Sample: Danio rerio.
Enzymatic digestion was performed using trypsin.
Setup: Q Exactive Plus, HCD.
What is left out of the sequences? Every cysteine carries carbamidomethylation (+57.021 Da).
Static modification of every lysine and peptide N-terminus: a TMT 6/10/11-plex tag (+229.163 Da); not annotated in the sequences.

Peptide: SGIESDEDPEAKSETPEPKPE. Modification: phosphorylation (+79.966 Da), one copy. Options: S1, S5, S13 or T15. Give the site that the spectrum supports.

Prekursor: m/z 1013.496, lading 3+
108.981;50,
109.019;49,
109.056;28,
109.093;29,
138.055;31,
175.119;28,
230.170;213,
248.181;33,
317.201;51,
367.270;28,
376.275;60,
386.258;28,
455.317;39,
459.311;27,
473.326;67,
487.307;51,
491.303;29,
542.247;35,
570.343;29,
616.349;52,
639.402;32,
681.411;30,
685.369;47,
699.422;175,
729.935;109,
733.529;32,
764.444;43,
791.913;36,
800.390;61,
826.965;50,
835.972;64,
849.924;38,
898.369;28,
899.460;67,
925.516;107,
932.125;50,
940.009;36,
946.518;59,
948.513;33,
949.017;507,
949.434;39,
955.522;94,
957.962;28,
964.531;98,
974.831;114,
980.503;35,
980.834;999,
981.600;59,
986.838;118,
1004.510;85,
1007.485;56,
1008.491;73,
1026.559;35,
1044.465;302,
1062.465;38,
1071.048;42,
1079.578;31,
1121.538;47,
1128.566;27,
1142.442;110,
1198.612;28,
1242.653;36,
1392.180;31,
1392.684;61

S5 is the modified position, so the peptide reads SGIES(ph)DEDPEAKSETPEPKPE. A fit to b1 at 317.201, b3 at 487.307 and b4 at 616.349 is obtained with S5 and not with S1. Placement on S5 fits y11^2+ at 835.972, y13^2+ at 949.017 and b8 at 1142.442; placement on S13 does not. When tested against y11^2+ at 835.972, y13^2+ at 949.017 and b8 at 1142.442, the placement at S5 holds and the placement at T15 does not.

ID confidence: 99%
Marked peaks:
230.170 whole tag
317.201 b1
455.317 internal PK
459.311 a3
487.307 b3
616.349 b4
681.411 y4-H2O
685.369 b5-H3PO4
699.422 y4
800.390 b6-H3PO4
826.965 y11-H2O^2+
835.972 y11^2+
849.924 b12-H3PO4^2+
898.369 b6
925.516 y6
940.009 y13-H2O^2+
949.017 y13^2+
957.962 b14-H3PO4^2+
980.834 precursor-H3PO4^3+
1007.485 precursor-H2O^3+
1008.491 b15-H3PO4^2+
1026.559 y7
1044.465 b8-H3PO4
1071.048 y15^2+
1121.538 b17-H3PO4^2+
1128.566 y16^2+
1142.442 b8